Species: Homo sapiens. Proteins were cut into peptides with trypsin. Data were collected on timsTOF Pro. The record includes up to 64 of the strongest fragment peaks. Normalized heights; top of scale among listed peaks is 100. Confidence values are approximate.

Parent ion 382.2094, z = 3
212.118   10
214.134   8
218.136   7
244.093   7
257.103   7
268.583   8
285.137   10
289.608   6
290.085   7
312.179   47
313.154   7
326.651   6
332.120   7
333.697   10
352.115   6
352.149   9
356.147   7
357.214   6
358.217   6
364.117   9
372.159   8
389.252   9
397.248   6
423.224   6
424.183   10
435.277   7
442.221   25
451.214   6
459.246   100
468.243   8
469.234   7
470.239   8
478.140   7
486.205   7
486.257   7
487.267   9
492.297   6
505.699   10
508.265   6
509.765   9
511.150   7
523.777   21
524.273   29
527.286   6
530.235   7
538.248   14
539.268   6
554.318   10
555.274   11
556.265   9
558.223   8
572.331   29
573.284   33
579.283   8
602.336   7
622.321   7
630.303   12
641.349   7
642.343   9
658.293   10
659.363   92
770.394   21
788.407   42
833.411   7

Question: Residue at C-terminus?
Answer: R, arginine.

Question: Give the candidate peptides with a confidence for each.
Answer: {"KDLESLFHR": "very strong"}

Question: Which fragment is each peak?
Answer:
int. FH: 285.14
y_2: 312.18
b_3: 357.21
y_3-NH3: 442.22
y_3: 459.25
b_4-H2O: 468.24
b_4-NH3: 469.23
b_4: 486.26
y_4-H2O: 554.32
b_5-H2O: 555.27
b_5-NH3: 556.27
y_4: 572.33
b_5: 573.28
y_5-H2O: 641.35
y_5-NH3: 642.34
y_5: 659.36
y_6-H2O: 770.39
y_6: 788.41

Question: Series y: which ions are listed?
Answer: y2, y3, y4, y5 and y6.